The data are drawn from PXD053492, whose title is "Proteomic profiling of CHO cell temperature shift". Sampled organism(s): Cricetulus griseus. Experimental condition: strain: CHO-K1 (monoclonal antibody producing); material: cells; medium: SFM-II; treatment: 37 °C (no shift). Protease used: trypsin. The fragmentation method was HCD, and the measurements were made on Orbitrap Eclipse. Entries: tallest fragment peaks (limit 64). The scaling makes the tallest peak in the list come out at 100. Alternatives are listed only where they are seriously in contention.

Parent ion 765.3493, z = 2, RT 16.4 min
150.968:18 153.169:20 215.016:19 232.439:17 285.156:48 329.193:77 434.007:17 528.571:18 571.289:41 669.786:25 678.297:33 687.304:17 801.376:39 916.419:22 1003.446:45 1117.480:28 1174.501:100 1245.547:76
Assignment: GVQAGNSDTEGGQPGR
How sure: very high
Runners-up: -
Molecular formula: C59H96N22O26
Share of listed intensity explained: 80%
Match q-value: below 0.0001
Measured neutral mass: 1528.684 Da
Residues the ladder does not order: G1-V2, T9-E10, G11-Q13, P14-R16
Labelled peaks: y3 329.193, y6 571.289, y8 801.376, y9 916.419, y10 1003.446, y11 1117.480, y12 1174.501, y13 1245.547, y14(2+) 687.304, b3 285.156, y14-H2O(2+) 678.297